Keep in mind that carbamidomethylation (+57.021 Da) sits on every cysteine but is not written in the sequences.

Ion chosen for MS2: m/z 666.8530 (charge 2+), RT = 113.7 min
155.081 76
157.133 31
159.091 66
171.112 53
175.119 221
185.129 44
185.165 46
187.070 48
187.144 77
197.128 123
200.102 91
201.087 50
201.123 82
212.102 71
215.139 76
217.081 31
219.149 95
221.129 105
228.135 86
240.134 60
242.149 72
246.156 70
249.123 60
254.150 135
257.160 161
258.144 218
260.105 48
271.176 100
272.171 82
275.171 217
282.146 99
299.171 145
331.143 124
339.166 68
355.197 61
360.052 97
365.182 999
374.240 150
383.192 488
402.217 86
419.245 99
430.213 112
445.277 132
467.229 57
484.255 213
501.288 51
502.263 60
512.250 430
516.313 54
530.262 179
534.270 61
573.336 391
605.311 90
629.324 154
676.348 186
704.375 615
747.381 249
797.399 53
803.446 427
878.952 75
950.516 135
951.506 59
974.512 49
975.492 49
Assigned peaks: y2 +QK at 275.171 | y3 +V at 374.240 | y4 +A at 445.277 | y5 +A at 516.313 | y6 +G at 573.336 | y7 +M at 704.375 | y8 +V at 803.446 | y9 +F at 950.516 | b3 +[Gln->pyro-Glu]-QGL at 282.146 | b4 +T at 383.192 | b5 +F at 530.262 | b6 +V at 629.324 | y2-H2O at 257.160 | y2-NH3 at 258.144 | b4-H2O at 365.182 | b5-H2O at 512.250 | a3 at 254.150 | a4 at 355.197 | a5 at 502.263 | internal-GL at 171.112 | internal-LT-CO at 187.144 | internal-LT-H2O at 197.128 | internal-GAA at 200.102 | internal-LT at 215.139 | internal-TF-CO at 221.129 | internal-VQ at 228.135 | internal-AAV at 242.149 | internal-TF at 249.123 | internal-MGA at 260.105 | internal-AVQ at 299.171 | internal-MGAA at 331.143
Peptide call: [Gln->pyro-Glu]-QGLTFVMGAAVQK
Chance of being right: 0.99
Formula: C60H97N15O17S | Mass error: +0.5 ppm | Share of listed intensity explained: 69% | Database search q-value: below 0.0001 | Protein's organism: Ruegeria pomeroyi | Observed mass: 1331.691 Da

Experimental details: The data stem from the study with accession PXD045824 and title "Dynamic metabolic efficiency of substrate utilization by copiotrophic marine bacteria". The study covers Alteromonas macleodii and Ruegeria pomeroyi DSS-3. Conditions of this sample: strain: DSS-3; material: cells; medium: acetate. Proteins were subjected to digestion with trypsin. Tandem mass spectra were obtained on Orbitrap Fusion.